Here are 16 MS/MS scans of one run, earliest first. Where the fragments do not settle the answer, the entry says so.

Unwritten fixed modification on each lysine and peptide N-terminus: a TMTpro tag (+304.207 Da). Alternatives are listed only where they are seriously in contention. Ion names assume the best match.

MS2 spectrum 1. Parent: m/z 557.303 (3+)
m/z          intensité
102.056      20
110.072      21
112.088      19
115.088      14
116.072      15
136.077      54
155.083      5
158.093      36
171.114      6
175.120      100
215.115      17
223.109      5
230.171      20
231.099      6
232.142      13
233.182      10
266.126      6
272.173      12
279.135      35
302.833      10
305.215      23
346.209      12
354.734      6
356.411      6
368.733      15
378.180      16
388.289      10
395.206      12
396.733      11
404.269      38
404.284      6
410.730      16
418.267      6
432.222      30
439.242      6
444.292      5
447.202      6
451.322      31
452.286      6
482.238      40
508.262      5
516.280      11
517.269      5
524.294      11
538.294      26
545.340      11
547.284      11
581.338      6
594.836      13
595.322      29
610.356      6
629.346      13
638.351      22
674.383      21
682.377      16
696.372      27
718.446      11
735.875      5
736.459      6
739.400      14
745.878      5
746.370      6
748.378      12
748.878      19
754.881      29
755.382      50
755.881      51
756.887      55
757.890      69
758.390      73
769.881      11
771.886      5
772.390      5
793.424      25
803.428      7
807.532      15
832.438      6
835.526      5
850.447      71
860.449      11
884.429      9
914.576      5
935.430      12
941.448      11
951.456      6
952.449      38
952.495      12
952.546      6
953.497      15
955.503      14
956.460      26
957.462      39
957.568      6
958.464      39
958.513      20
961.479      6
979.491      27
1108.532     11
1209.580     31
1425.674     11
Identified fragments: 175.120 is y(1) +R; 232.142 is y(2) +G; 395.206 is y(3) +Y; 482.238 is y(4) +S; 595.322 is y(5) +L; 696.372 is y(6) +T; 793.424 is y(7) +P; 850.447 is y(8) +G; 979.491 is y(9) +E; 1108.532 is y(10) +E; 1209.580 is y(11) +T; 346.209 is b(3)^2 +RTE; 410.730 is b(4)^2 +E; 439.242 is b(5)^2 +G; 538.294 is b(7)^2 +PT; 594.836 is b(8)^2 +L; 638.351 is b(9)^2 +S; 158.093 is y(1)-NH3; 215.115 is y(2)-NH3; 378.180 is y(3)-NH3; 832.438 is y(8)-H2O; 961.479 is y(9)-H2O; 545.340 is b(2)-NH3; 674.383 is b(3)-NH3; 803.428 is b(4)-NH3; 860.449 is b(5)-NH3; 629.346 is b(9)-H2O^2; 102.056 is Imm-E; 112.088 is Imm-R-NH3; 136.077 is Imm-Y; 305.215 is intact tag
Peptide: RTEEGPTLSYGR
Match probability: 0.99

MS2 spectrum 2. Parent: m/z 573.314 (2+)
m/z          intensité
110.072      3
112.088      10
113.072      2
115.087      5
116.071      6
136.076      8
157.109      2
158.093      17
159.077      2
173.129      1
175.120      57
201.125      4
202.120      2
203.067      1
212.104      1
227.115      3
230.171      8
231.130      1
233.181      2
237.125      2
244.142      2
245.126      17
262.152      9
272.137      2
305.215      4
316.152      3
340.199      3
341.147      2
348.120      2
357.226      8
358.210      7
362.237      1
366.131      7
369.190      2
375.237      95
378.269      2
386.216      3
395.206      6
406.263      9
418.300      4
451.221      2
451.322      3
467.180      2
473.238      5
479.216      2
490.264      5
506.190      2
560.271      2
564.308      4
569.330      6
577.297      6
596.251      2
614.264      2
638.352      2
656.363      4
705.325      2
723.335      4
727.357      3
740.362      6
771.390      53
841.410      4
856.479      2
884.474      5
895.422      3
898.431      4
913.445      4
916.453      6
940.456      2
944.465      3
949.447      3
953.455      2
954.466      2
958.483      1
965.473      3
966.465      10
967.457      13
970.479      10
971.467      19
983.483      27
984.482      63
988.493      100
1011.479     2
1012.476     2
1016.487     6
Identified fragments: 175.120 is y(1) +R; 262.152 is y(2) +S; 375.237 is y(3) +L; 490.264 is y(4) +D; 577.297 is y(5) +S; 740.362 is y(6) +Y; 406.263 is b(1) +T; 569.330 is b(2) +Y; 656.363 is b(3) +S; 771.390 is b(4) +D; 884.474 is b(5) +L; 157.109 is y(1)-H2O; 158.093 is y(1)-NH3; 244.142 is y(2)-H2O; 245.126 is y(2)-NH3; 357.226 is y(3)-H2O; 358.210 is y(3)-NH3; 473.238 is y(4)-NH3; 237.125 is y(4)-NH3^2; 560.271 is y(5)-NH3; 723.335 is y(6)-NH3; 638.352 is b(3)-H2O; 378.269 is a(1); 856.479 is a(5); 564.308 is p-H2O^2; 173.129 is LS-CO internal; 201.125 is LS internal; 203.067 is SD internal; 316.152 is SDL internal; 348.120 is YSD-H2O internal; 366.131 is YSD internal; 479.216 is YSDL internal; 112.088 is Imm-R-NH3; 136.076 is Imm-Y; 305.215 is intact tag
Peptide: TYSDLSR
Match probability: 0.99

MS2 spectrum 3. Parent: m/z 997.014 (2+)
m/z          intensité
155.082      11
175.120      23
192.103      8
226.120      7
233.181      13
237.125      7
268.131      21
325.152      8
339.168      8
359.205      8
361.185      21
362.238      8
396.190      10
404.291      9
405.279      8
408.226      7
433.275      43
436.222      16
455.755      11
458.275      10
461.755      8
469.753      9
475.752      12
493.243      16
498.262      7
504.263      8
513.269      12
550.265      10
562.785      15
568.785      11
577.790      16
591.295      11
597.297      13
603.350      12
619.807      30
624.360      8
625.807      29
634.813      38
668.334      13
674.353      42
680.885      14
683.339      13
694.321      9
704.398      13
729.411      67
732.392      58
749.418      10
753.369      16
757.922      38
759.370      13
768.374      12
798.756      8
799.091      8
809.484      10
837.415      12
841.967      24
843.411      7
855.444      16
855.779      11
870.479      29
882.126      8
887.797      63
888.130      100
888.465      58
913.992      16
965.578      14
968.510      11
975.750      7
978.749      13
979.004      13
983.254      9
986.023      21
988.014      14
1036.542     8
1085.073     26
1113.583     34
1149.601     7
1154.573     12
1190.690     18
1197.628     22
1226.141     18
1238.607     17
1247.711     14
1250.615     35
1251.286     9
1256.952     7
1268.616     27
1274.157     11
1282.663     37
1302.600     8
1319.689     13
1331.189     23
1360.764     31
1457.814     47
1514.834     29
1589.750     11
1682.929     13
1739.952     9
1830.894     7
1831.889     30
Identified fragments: 175.120 is y(1) +R; 359.205 is y(3) +PS; 458.275 is y(4) +V; 674.353 is y(6) +SE; 1302.600 is y(12); 1589.750 is y(15) +STV; 1319.689 is b(10); 988.014 is p-H2O^2
Peptide: VSTVTTHSSDSEVPSR
Match probability: 0.90

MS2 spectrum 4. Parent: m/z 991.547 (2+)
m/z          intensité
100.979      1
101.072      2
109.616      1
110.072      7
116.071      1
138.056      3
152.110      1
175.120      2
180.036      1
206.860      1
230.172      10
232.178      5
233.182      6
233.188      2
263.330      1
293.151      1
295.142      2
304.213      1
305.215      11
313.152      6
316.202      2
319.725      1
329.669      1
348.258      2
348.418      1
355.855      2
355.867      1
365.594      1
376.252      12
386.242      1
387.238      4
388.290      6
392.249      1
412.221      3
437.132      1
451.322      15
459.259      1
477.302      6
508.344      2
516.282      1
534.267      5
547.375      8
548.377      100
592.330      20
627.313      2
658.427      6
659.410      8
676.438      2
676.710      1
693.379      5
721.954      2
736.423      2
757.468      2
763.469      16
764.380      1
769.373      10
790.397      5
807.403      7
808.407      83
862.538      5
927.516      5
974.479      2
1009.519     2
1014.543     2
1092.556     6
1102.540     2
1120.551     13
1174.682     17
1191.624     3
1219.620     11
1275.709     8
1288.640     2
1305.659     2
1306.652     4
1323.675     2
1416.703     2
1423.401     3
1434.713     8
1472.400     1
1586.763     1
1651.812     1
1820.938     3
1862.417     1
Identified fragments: 451.322 is y(1) +K; 548.377 is y(2) +P; 676.438 is y(3) +Q; 763.469 is y(4) +S; 862.538 is y(5) +V; 1174.682 is y(8) +PSQ; 376.252 is b(1) +A; 477.302 is b(2) +T; 592.330 is b(3) +D; 693.379 is b(4) +T; 808.407 is b(5) +D; 1120.551 is b(8) +PSQ; 1219.620 is b(9) +V; 1306.652 is b(10) +S; 1434.713 is b(11) +Q; 658.427 is y(3)-H2O; 659.410 is y(3)-NH3; 790.397 is b(5)-H2O; 974.479 is b(7)-H2O; 1102.540 is b(8)-H2O; 1288.640 is b(10)-H2O; 1416.703 is b(11)-H2O; 348.258 is a(1); 1092.556 is a(8); 1191.624 is a(9); 295.142 is PSQ-H2O internal; 313.152 is PSQ internal; 412.221 is PSQV internal; 627.313 is PSQVSQ internal; 101.072 is Imm-Q; 305.215 is intact tag
Peptide: ATDTDPSQVSQPK
Match probability: 0.99

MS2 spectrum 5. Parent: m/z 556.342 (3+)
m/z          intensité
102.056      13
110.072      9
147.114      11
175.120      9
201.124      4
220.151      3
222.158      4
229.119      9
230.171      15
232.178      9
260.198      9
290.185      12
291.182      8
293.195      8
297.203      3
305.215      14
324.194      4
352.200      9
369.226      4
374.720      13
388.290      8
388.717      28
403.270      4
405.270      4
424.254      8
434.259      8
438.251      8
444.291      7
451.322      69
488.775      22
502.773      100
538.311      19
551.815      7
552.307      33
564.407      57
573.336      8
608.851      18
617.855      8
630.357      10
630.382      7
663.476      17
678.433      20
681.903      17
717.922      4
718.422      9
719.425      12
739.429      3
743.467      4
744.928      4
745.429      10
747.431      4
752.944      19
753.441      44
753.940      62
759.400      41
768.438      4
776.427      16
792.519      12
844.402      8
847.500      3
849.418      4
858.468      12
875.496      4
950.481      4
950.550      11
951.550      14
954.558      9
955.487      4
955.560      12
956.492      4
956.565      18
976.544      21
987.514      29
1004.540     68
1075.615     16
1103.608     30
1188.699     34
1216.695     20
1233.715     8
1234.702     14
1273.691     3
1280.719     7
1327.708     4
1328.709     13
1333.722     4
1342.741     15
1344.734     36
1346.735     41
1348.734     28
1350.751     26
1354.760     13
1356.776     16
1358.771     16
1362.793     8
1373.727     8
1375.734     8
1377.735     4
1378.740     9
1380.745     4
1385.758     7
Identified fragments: 451.322 is y(1) +K; 564.407 is y(2) +I; 663.476 is y(3) +V; 792.519 is y(4) +E; 875.496 is b(5); 1004.540 is b(6) +E; 1103.608 is b(7) +V; 1216.695 is b(8) +I; 847.500 is a(5); 976.544 is a(6); 1075.615 is a(7); 1188.699 is a(8); 102.056 is Imm-E; 305.215 is intact tag
Peptide: IDVGWEVIK
Match probability: 0.90

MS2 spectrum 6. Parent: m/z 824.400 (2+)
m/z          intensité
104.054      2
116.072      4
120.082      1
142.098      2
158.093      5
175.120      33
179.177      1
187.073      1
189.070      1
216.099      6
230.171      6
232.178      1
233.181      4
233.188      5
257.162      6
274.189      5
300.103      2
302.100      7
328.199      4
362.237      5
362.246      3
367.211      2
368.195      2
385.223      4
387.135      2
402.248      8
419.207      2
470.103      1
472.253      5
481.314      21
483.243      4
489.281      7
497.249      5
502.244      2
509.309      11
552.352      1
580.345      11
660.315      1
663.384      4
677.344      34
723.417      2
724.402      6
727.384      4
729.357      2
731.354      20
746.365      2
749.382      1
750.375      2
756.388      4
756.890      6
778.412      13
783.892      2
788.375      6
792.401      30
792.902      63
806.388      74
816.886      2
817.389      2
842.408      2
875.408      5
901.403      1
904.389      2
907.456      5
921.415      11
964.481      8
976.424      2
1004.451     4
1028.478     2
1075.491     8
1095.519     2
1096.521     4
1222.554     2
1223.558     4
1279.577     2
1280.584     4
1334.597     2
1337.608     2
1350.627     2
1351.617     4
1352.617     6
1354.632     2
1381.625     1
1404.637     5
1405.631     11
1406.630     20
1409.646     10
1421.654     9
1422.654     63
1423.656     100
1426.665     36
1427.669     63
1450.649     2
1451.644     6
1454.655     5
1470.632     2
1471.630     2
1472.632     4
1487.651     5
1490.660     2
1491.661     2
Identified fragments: 175.120 is y(1) +R; 274.189 is y(2) +V; 402.248 is y(3) +Q; 489.281 is y(4) +S; 677.344 is y(6) +GM; 806.388 is y(7) +E; 921.415 is y(8) +D; 362.237 is b(1) +G; 509.309 is b(2) +F; 580.345 is b(3) +A; 727.384 is b(4) +M(+15.99); 842.408 is b(5) +D; 1028.478 is b(7) +EG; 158.093 is y(1)-NH3; 257.162 is y(2)-NH3; 385.223 is y(3)-NH3; 472.253 is y(4)-NH3; 660.315 is y(6)-NH3; 788.375 is y(7)-H2O; 904.389 is y(8)-NH3; 1004.451 is y(9)-CH4SO; 1075.491 is y(10)-CH4SO; 1222.554 is y(11)-CH4SO; 663.384 is b(4)-CH4SO; 778.412 is b(5)-CH4SO; 907.456 is b(6)-CH4SO; 964.481 is b(7)-CH4SO; 1095.519 is b(8)-CH4SO; 481.314 is a(2); 552.352 is a(3); 792.401 is p-CH4SO^2; 302.100 is DEG internal; 104.054 is Imm-M; 120.082 is Imm-F
Peptide: GFAM(+15.99)DEGMSQVR
Match probability: 0.99

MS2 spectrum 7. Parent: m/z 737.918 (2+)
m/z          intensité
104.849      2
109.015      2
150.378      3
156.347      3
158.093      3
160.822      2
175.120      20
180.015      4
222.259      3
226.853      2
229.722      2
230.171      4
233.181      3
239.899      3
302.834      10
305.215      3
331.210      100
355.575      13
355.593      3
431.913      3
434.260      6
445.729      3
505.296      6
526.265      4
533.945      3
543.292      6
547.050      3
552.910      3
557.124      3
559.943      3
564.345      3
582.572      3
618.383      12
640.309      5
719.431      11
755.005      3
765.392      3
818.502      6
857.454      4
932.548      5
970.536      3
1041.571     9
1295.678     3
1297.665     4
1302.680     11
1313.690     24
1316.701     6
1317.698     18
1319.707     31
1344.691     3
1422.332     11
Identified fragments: 175.120 is y(1) +R; 331.210 is y(3) +GV; 543.292 is y(5) +PD; 857.454 is y(8) +TVN; 970.536 is y(9) +L; 1041.571 is y(10) +A; 434.260 is b(1) +E; 505.296 is b(2) +A; 618.383 is b(3) +L; 719.431 is b(4) +T; 818.502 is b(5) +V; 932.548 is b(6) +N; 158.093 is y(1)-NH3; 526.265 is y(5)-NH3; 640.309 is y(6)-NH3; 305.215 is intact tag
Peptide: EALTVNPDGVR
Match probability: 0.99

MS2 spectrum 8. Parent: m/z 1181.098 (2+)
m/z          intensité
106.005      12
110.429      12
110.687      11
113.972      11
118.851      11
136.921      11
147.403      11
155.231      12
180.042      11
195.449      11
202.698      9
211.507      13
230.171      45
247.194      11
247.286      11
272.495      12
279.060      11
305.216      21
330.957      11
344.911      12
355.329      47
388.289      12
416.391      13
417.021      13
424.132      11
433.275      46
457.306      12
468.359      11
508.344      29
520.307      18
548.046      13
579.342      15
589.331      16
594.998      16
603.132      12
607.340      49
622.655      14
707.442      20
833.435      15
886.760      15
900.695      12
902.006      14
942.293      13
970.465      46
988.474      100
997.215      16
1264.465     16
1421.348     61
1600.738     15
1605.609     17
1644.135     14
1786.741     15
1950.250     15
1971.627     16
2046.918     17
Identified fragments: 508.344 is y(2) +GK; 707.442 is y(4) +AQ; 433.275 is b(1) +Q; 520.307 is b(2) +S; 607.340 is b(3) +S; 833.435 is b(5) +PE; 589.331 is b(3)-H2O; 579.342 is a(3); 305.216 is intact tag
Peptide: QSSPEGQDEGGFMAQGK
Match probability: 0.90

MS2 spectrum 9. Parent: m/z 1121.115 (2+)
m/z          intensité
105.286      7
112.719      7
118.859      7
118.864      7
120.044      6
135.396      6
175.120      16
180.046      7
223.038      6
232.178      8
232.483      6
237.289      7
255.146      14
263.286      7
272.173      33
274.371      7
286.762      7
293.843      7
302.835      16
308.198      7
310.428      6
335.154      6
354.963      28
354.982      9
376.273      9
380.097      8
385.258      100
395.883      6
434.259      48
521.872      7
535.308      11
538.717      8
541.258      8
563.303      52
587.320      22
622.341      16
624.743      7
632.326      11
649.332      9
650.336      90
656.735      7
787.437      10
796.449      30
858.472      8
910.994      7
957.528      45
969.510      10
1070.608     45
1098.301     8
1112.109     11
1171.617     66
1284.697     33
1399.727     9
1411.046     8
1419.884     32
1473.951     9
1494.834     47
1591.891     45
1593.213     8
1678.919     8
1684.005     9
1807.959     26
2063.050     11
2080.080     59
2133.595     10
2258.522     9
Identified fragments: 175.120 is y(1) +R; 272.173 is y(2) +P; 385.258 is y(3) +I; 587.320 is y(5) +SD; 787.437 is y(7) +TV; 858.472 is y(8) +A; 1171.617 is y(11) +GQQ; 1284.697 is y(12) +I; 1494.834 is y(14) +PL; 1591.891 is y(15) +P; 796.449 is y(15)^2; 1678.919 is y(16) +S; 1807.959 is y(17) +E; 434.259 is b(1) +E; 563.303 is b(2) +E; 650.336 is b(3) +S; 957.528 is b(6) +PPL; 1070.608 is b(7) +I; 255.146 is y(2)-NH3; 969.510 is y(9)-NH3; 632.326 is b(3)-H2O; 535.308 is a(2); 622.341 is a(3); 1112.109 is p-H2O^2; 308.198 is PPL internal
Peptide: EESPPLIGQQATVSDIPR
Match probability: 0.99

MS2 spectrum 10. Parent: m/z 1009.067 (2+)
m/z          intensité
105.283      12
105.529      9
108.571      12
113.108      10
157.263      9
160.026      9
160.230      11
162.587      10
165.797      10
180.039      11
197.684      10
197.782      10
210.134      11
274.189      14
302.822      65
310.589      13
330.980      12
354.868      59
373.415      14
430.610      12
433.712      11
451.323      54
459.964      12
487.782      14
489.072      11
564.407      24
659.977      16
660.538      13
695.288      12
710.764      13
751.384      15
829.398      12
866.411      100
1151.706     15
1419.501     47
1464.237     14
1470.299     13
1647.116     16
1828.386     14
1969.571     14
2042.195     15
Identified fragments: 451.323 is y(1) +K; 564.407 is y(2) +L; 1151.706 is y(7); 751.384 is b(4); 866.411 is b(5) +D
Peptide: ETTDDPVEYVLK
Match probability: 0.90

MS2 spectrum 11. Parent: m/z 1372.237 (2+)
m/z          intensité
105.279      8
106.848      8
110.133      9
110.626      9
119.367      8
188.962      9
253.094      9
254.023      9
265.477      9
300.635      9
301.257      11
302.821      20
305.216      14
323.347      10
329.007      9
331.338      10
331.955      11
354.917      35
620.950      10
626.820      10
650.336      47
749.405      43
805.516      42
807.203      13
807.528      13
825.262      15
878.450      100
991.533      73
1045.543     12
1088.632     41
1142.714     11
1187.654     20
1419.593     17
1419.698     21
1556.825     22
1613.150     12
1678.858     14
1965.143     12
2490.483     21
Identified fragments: 805.516 is y(5); 1088.632 is y(8) +GPE; 1556.825 is y(14); 650.336 is b(3) +ESE; 749.405 is b(4) +V; 878.450 is b(5) +E; 991.533 is b(6) +L; 1187.654 is b(8) +PV; 305.216 is intact tag
Peptide: ESEVELPVPGAGADGPEPGLSK
Match probability: 0.90

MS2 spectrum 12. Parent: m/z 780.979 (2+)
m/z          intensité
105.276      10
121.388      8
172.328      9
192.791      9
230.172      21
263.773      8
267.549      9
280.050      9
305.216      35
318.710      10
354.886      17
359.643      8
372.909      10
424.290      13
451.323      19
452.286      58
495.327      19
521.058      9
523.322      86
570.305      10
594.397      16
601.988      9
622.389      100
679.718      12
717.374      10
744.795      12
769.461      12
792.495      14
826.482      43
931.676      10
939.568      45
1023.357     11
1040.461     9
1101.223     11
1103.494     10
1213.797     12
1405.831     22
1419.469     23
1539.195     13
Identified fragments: 451.323 is y(1) +K; 792.495 is y(5); 452.286 is b(1) +F; 523.322 is b(2) +A; 622.389 is b(3) +V; 769.461 is b(4) +F; 826.482 is b(5) +G; 939.568 is b(6) +L; 424.290 is a(1); 495.327 is a(2); 594.397 is a(3); 305.216 is intact tag
Peptide: FAVFGLGNK
Match probability: 0.99

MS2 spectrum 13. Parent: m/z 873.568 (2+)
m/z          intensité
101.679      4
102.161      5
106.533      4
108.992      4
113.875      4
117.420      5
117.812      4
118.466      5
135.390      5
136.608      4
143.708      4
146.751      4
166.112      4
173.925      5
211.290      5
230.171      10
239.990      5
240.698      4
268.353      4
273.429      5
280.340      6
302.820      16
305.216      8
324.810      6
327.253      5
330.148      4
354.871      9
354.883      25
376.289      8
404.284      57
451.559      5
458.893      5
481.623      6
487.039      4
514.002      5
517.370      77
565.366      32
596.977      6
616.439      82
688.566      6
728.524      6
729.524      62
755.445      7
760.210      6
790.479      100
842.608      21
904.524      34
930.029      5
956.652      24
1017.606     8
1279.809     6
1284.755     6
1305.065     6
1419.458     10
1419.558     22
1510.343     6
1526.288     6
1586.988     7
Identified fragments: 565.366 is y(3) +GGK; 790.479 is y(5) +PQ; 904.524 is y(6) +N; 1017.606 is y(7) +L; 404.284 is b(1) +V; 517.370 is b(2) +L; 616.439 is b(3) +V; 729.524 is b(4) +L; 842.608 is b(5) +L; 956.652 is b(6) +N; 376.289 is a(1); 305.216 is intact tag
Peptide: VLVLLNPQGGK
Match probability: 0.99

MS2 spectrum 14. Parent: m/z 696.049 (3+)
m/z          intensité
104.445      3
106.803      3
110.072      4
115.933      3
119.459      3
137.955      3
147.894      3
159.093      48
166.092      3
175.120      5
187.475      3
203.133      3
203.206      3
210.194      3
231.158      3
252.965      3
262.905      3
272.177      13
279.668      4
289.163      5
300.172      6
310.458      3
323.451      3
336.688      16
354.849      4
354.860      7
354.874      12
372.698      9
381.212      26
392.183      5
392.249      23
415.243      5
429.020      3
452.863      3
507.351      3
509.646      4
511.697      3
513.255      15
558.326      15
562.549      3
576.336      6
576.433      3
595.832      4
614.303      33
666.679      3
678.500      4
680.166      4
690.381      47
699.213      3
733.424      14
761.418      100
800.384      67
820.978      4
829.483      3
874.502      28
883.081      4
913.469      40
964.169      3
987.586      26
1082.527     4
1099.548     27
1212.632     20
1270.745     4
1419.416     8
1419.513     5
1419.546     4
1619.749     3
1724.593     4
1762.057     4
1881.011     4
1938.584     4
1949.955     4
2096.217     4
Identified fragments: 175.120 is y(1) +R; 289.163 is y(2) +N; 513.255 is y(4) +SH; 614.303 is y(5) +T; 800.384 is y(6) +W; 913.469 is y(7) +L; 1099.548 is y(8) +W; 1212.632 is y(9) +L; 392.249 is b(1) +S; 576.336 is b(3) +PS; 690.381 is b(4) +N; 761.418 is b(5) +A; 874.502 is b(6) +I; 987.586 is b(7) +L; 392.183 is y(6)-NH3^2; 1082.527 is y(8)-NH3; 558.326 is b(3)-H2O; 733.424 is a(5); 272.177 is LW-CO internal; 300.172 is LW internal; 110.072 is Imm-H; 159.093 is Imm-W
Peptide: SPSNAILWLWTSHNR
Match probability: 0.99

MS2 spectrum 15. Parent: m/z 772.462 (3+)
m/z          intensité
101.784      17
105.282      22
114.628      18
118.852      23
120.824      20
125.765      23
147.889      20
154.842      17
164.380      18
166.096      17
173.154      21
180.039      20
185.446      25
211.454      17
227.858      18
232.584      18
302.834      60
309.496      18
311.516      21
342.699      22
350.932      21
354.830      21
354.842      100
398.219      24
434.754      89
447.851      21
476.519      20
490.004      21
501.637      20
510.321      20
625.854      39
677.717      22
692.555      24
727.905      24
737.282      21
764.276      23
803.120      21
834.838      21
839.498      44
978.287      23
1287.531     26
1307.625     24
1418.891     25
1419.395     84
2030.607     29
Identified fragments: 839.498 is y(5); 434.754 is b(5)^2; 625.854 is b(8)^2 +VWP
Peptide: QHQLGVWPLLPGSFK
Match probability: 0.60

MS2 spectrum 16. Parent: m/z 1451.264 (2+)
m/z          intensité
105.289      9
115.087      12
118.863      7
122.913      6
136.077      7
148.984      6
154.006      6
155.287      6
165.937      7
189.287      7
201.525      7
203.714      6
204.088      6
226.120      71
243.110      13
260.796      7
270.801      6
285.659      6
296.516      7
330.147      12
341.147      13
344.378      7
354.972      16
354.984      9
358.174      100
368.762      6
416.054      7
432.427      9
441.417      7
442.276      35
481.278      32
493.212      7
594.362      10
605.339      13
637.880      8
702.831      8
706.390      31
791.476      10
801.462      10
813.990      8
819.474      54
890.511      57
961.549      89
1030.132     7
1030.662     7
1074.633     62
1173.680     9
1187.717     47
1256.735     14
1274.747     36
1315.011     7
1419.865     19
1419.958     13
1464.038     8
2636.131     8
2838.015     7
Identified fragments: 358.174 is y(3) +PQN; 442.276 is b(1) +H; 605.339 is b(2) +Y; 706.390 is b(3) +T; 819.474 is b(4) +I; 890.511 is b(5) +A; 961.549 is b(6) +A; 1074.633 is b(7) +L; 1187.717 is b(8) +L; 1274.747 is b(9) +S; 243.110 is y(2)-H2O; 341.147 is y(3)-NH3; 801.462 is b(4)-H2O; 1256.735 is b(9)-H2O; 791.476 is a(4); 226.120 is PQ internal; 136.077 is Imm-Y
Peptide: HYTIAALLSPYSYSTTAVVSNPQN
Match probability: 0.90

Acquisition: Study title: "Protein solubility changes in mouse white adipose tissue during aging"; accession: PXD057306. The biological material was derived from Mus musculus. Tissue fractions run on short SDS gels, in-gel trypsin digestion, 18-plex TMT labeling, pooling, basic pH reverse phase fractionation; nano C18 90 min gradient, Q Exactive HF data-dependent HCD MS/MS. Sample details: run type: fraction series; material: white adipose tissue; fraction: basic pH reverse phase fraction 19. Proteins were proteolysed with trypsin. MS2 spectra: HCD, acquired on Q Exactive HF.